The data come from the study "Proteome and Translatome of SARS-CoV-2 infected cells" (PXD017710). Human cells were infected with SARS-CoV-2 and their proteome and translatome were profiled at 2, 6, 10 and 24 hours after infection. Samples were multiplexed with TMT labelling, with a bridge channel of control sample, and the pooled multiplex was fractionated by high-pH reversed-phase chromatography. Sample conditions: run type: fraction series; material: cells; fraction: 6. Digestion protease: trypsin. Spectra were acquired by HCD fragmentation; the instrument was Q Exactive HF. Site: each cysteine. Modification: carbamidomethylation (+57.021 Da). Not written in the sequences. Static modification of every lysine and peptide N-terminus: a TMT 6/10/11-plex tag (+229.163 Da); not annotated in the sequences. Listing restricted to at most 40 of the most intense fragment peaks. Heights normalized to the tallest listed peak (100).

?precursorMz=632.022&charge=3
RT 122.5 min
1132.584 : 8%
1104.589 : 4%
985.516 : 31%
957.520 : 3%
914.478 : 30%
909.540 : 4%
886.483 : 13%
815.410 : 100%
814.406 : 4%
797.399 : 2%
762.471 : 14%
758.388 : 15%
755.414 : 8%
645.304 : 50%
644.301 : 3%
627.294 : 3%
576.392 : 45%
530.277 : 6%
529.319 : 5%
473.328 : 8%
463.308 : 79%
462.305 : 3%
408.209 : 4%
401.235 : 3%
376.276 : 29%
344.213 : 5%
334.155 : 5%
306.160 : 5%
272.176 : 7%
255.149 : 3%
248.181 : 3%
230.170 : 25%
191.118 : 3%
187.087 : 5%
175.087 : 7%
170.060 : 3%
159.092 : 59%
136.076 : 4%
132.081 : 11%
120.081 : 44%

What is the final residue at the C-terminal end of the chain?
Lysine, i.e. K.

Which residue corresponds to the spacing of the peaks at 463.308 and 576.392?
The observed gap, 113.084, agrees with the residue mass of leucine or isoleucine (L/I), 113.084.

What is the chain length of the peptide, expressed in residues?
The peptide is 13 residues long.

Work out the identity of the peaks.
y1 +K 376.276
y2 +S 463.308
y3 +I 576.392
y4 +W 762.471
y5 +F 909.540
b1 +N 344.213
b2 +G 401.235
b3 +E 530.277
b4 +D 645.304
b5 +L 758.388
b6 +G 815.410
b7 +V 914.478
b8 +A 985.516
b9 +F 1132.584
b4-H2O 627.294
b6-H2O 797.399
a7 886.483
a8 957.520
a9 1104.589
internal-FW-CO 306.160
internal-FW 334.155
Imm-F 120.081
Imm-W 159.092
tag ion 230.170

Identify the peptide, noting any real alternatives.
NGEDLGVAFWISK 0.99

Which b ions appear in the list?
b1, b2, b3, b4, b5, b6, b7, b8 and b9.

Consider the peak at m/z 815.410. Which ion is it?
Ion b6 is the peak at m/z 815.410: the first 6 residues (NGEDLG), charge 1+.